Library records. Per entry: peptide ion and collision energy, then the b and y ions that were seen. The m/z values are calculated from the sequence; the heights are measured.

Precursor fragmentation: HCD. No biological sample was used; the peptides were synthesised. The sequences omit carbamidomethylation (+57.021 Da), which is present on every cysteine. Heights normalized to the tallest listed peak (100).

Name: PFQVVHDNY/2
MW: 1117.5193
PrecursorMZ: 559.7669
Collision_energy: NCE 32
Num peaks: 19
182.08 16 y1+
245.13 64 b2+
296.12 6 y2+
354.70 10 b6++
373.19 64 b3+
411.15 4 y3+
412.21 28 b7++
469.23 14 b8++
472.26 33 b4+
511.24 2 y8++
548.21 100 y4+
571.32 13 b5+
647.28 33 y5+
708.38 7 b6+
746.35 27 y6+
823.41 7 b7+
874.41 26 y7+
937.45 3 b8+
1021.47 34 y8+

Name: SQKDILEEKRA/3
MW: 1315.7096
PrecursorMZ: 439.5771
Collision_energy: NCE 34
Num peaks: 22
187.63 3 y3++
216.10 41 b2+
230.11 2 b4++
246.16 19 y2+
252.15 10 y4++
316.67 5 y5++
343.20 3 b6++
344.19 6 b3+
373.21 13 y6++
374.25 67 y3+
429.76 7 y7++
459.22 44 b4+
487.27 13 y8++
503.29 73 y4+
551.32 12 y9++
572.30 44 b5+
614.34 20 b10++
632.34 100 y5+
685.39 4 b6+
745.42 31 y6+
858.50 9 y7+
973.53 9 y8+

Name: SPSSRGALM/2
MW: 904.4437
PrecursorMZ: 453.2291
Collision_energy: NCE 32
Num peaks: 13
150.06 39 y1+
185.09 17 b2+
263.14 7 y2+
322.16 4 b7++
378.70 1 b8++
409.71 22 y8++
515.26 2 b5+
547.30 2 y5+
634.33 13 y6+
643.32 21 b7+
721.37 100 y7+
756.40 17 b8+
818.42 10 y8+

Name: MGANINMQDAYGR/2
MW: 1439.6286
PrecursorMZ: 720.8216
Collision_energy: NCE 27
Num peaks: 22
175.12 2 y1+
189.07 10 b2+
232.14 14 y2+
260.11 11 b3+
374.15 22 b4+
395.20 10 y3+
466.24 14 y4+
487.23 14 b5+
581.27 14 y5+
591.27 2 y10++
601.28 5 b6+
626.79 2 y11++
655.30 2 y12++
709.33 29 y6+
732.32 3 b7+
840.37 33 y7+
954.41 100 y8+
975.40 1 b9+
1067.49 21 y9+
1181.54 13 y10+
1252.57 2 y11+
1309.60 5 y12+

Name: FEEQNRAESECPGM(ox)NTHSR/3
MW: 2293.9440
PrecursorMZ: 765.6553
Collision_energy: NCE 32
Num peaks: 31
175.12 8 y1+
250.63 4 y4++
262.15 17 y2+
277.12 43 b2+
399.21 18 y3+
402.69 4 b6++
406.16 5 b3+
409.68 5 y7++
458.21 100 y8++
500.26 13 y4+
502.73 6 b8++
538.22 30 y9++
546.24 10 b9++
610.76 8 b10++
614.30 24 y5+
690.78 5 b11++
761.34 12 y6+
804.36 8 b6+
818.36 23 y7+
875.40 8 b7+
881.37 9 y15++
915.41 93 y8+
945.40 15 y16++
1004.44 29 b8+
1009.92 33 y17++
1074.45 16 y18++
1075.44 19 y9+
1091.48 12 b9+
1220.52 55 b10+
1291.52 4 y11+
1380.55 32 b11+

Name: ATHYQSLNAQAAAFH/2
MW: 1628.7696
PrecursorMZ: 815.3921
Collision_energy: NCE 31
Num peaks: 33
156.08 100 y1+
303.15 46 y2+
310.15 68 b3+
374.18 23 y3+
445.22 31 y4+
458.22 2 b8++
473.21 26 b4+
493.74 5 b9++
516.26 16 y5+
557.77 11 b10++
593.29 18 b11++
601.27 19 b5+
628.80 5 b12++
644.32 5 y6+
664.32 1 b13++
688.30 11 b6+
715.35 10 y7+
729.35 35 y13++
779.87 4 y14++
801.39 7 b7+
829.40 14 y8+
915.43 10 b8+
942.48 9 y9+
986.47 12 b9+
1029.51 25 y10+
1114.53 10 b10+
1157.57 15 y11+
1185.56 8 b11+
1256.60 10 b12+
1320.63 21 y12+
1327.64 12 b13+
1457.69 3 y13+
1474.71 9 b14+